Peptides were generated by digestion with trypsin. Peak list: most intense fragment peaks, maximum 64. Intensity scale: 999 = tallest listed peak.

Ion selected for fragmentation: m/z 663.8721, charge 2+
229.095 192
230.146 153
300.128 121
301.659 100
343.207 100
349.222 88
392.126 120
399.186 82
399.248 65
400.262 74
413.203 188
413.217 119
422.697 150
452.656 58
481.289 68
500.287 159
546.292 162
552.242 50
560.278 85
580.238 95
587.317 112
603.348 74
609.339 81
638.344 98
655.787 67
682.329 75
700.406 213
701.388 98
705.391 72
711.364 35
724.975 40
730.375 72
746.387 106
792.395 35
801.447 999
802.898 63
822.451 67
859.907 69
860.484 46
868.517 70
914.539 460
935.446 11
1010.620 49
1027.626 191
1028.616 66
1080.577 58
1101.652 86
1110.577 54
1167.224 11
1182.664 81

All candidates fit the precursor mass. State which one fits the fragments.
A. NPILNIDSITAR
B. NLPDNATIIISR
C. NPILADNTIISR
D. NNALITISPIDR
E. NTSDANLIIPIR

D

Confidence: secure, 99%
What each peak is: 500.287 = y4, 587.317 = y5, 700.406 = y6, 801.447 = y7, 914.539 = y8, 1027.626 = y9, 229.095 = b2, 300.128 = b3, 413.217 = b4, 609.339 = b6-H2O, 413.203 = int(SPID)